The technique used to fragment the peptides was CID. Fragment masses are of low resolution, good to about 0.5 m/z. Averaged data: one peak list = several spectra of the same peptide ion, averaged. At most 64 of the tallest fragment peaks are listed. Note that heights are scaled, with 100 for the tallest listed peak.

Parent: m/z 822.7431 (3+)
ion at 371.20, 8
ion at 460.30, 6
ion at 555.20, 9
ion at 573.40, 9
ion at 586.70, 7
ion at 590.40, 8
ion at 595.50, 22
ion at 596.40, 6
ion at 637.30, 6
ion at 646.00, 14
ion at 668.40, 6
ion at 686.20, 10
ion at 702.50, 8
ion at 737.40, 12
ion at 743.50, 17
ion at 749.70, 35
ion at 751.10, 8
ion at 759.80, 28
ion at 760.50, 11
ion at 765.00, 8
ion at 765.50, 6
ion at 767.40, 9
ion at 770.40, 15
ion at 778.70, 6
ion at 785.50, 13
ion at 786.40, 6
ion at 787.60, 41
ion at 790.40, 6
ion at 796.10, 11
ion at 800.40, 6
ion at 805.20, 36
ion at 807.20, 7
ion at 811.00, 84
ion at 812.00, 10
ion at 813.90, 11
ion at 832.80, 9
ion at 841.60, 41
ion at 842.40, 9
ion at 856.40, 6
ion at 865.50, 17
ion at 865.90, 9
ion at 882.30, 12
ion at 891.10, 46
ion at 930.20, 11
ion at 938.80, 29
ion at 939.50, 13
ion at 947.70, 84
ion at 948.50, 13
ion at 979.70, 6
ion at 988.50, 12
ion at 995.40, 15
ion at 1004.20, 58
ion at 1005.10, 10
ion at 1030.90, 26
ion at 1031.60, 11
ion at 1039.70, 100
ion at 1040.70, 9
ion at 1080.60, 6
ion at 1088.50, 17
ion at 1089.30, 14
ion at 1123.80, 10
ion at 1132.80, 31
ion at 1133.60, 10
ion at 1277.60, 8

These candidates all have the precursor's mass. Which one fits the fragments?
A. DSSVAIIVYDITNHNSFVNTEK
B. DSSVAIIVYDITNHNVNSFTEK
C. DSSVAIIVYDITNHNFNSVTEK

A = DSSVAIIVYDITNHNSFVNTEK. Matched b and y fragment ions: 23 for A, 19 for B and 19 for C.

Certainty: 99%
Peak annotations:
* 590.40 = y5
* 737.40 = y6
* 595.50 = y10^2+
* 646.00 = y11^2+
* 702.50 = y12^2+
* 759.80 = y13^2+
* 841.60 = y14^2+
* 891.10 = y15^2+
* 947.70 = y16^2+
* 1004.20 = y17^2+
* 1039.70 = y18^2+
* 1132.80 = y20^2+
* 460.30 = b5
* 573.40 = b6
* 785.50 = b8
* 1277.60 = b12
* 765.00 = b14^2+
* 865.50 = b16^2+
* 988.50 = b18^2+
* 751.10 = y13-H2O^2+
* 1123.80 = y20-H2O^2+
* 371.20 = b4-H2O
* 668.40 = b7-H2O
* 767.40 = b8-H2O
* 856.40 = b16-H2O^2+
* 930.20 = b17-H2O^2+
* 979.70 = b18-H2O^2+
* 786.40 = b8 iso1